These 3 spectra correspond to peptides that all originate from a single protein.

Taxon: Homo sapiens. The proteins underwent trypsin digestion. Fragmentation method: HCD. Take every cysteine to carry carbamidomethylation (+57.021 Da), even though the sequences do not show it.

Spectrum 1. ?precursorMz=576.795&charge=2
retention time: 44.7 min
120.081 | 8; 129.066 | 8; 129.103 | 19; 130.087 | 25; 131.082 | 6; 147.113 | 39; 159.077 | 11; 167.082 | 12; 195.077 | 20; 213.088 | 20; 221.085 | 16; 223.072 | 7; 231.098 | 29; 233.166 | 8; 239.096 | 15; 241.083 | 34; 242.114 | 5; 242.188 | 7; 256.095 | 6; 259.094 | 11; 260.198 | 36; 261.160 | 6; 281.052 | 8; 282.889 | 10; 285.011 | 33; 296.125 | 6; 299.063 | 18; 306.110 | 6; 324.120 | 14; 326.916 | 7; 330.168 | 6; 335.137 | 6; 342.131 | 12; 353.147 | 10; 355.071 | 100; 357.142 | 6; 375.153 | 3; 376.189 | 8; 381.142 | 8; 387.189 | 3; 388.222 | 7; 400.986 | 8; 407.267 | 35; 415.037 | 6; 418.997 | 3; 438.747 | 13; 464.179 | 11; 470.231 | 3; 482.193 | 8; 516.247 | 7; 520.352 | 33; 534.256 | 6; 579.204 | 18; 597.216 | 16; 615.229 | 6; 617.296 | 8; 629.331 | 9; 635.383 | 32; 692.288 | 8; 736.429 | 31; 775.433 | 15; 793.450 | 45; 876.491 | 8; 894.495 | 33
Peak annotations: 147.11: y1; 260.20: y2; 407.27: y3; 520.35: y4; 635.38: y5; 736.43: y6; 793.45: y7; 894.50: y8; 259.09: b2; 129.10: y1-H2O; 130.09: y1-NH3; 242.19: y2-H2O; 775.43: y7-H2O; 388.22: y7-H2O 2+; 876.49: y8-H2O; 438.75: y8-H2O 2+; 241.08: b2-H2O; 342.13: b3-H2O; 615.23: b6-H2O; 231.10: a2; 131.08: int TG-CO; 159.08: int TG; 233.17: int LF-CO; 261.16: int LF; 330.17: int TDL; 375.15: int TGTD; 376.19: int DLF; 387.19: int GTDL; 120.08: Imm-F
Best match: EETGTDLFLK, 99%

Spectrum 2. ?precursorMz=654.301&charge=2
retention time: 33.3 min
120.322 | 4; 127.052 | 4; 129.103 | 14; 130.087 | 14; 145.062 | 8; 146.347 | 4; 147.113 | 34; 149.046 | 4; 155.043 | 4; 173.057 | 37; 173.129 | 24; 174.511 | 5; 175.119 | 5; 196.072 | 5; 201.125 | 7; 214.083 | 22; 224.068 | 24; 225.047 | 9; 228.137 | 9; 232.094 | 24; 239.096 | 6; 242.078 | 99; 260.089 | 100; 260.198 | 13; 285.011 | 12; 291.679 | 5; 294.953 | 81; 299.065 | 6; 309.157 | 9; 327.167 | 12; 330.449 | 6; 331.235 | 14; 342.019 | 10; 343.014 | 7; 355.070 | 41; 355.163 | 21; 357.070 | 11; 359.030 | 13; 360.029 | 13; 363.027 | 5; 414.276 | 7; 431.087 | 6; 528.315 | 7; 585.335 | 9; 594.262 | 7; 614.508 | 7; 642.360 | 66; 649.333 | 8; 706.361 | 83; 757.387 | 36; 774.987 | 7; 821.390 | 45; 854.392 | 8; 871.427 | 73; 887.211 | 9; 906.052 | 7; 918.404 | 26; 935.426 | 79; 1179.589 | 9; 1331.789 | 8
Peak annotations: 147.11: y1; 260.20: y2; 331.24: y3; 649.33: y6; 706.36: y7; 821.39: y8; 935.43: y9; 173.06: b2; 260.09: b3; 129.10: y1-H2O; 130.09: y1-NH3; 414.28: y4-CH4SO; 528.32: y5-CH4SO; 585.34: y6-CH4SO; 642.36: y7-CH4SO; 757.39: y8-CH4SO; 871.43: y9-CH4SO; 918.40: y9-NH3; 242.08: b3-H2O; 355.16: b4-H2O; 145.06: a2; 232.09: a3; 173.13: int SL-CO; 201.13: int SL; 228.14: int LN
Best match: DGSLNDGGNM(+15.99)ALK, 99%

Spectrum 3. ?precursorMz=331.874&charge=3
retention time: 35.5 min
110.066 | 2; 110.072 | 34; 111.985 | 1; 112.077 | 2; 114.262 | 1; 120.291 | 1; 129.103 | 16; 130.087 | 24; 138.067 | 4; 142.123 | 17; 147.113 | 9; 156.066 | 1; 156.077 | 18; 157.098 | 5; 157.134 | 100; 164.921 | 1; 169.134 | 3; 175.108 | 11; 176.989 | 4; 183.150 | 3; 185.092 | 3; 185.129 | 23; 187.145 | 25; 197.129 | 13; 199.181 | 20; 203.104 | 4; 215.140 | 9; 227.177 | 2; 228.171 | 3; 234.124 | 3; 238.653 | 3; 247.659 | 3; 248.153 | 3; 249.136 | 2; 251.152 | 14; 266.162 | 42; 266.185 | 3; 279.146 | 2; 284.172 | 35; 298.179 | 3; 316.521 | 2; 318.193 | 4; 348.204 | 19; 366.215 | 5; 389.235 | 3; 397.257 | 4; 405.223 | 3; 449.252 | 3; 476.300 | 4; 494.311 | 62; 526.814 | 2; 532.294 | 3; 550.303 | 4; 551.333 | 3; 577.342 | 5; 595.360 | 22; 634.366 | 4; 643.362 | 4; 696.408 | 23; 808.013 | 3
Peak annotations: 147.11: y1; 284.17: y2; 397.26: y3; 494.31: y4; 247.66: y4 2+; 595.36: y5; 696.41: y6; 185.13: b2; 129.10: y1-H2O; 130.09: y1-NH3; 266.16: y2-H2O; 476.30: y4-H2O; 157.13: a2; 175.11: int TT-CO; 185.09: int TT-H2O; 187.15: int IT-CO; 197.13: int IT-H2O; 199.18: int LI-CO; 203.10: int TT; 215.14: int IT; 227.18: int LI; 251.15: int LH; 348.20: int PLH; 449.25: int TPLH; 110.07: Imm-H
Best match: ALITTPLHK, 99%

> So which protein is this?
Myb-related protein A (MYBL1, P10243).

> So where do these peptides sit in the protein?
DGSLNDGGNMALK (465-477), ALITTPLHK (518-526), EETGTDLFLK (593-602).

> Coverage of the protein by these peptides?
Out of 752 residues, 32; that is 4%.